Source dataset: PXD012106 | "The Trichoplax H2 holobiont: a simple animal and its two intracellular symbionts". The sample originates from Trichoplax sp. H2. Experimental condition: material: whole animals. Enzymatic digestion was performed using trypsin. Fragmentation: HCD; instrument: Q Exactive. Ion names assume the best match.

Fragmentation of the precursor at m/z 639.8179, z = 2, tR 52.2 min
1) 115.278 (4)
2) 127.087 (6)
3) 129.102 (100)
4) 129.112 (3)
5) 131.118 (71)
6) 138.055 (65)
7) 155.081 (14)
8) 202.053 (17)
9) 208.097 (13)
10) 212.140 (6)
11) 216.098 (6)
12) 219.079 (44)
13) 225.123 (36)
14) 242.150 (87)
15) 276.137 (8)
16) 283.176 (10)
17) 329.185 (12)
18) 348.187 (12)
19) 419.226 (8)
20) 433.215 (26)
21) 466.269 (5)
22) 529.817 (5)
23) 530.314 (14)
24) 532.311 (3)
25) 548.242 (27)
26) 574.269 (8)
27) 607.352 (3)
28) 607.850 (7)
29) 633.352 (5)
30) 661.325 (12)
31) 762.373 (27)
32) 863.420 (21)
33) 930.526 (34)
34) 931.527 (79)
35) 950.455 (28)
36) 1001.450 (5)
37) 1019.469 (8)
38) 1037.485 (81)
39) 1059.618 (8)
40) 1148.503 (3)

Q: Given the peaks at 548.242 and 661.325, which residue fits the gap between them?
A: Here the gap is 113.083, a match for leucine or isoleucine (L/I) with its residue mass of 113.084.

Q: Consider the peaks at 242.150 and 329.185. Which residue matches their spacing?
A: The gap comes to 87.035. The residue that fits is serine (S), residue mass 87.032.

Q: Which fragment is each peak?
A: 129.112 immonium R | 216.098 internal QS | 225.123 b2-17 | 242.150 b2 | 329.185 b3 | 433.215 y4 | 548.242 y5 | 574.269 y11-18^2 | 661.325 y6 | 762.373 y7 | 863.420 y8 | 950.455 y9 | 1019.469 y10-18 | 1037.485 y10

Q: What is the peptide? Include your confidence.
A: LQSSTTIDSNGR
Reliability: 0.99
Looks chimeric with: AM[+15.9949]KPTVTIAGGSK (2+), giving 219.079 b2 | 348.187 y4 | 419.226 y5 | 532.311 y6 | 633.352 y7 | 930.526 y10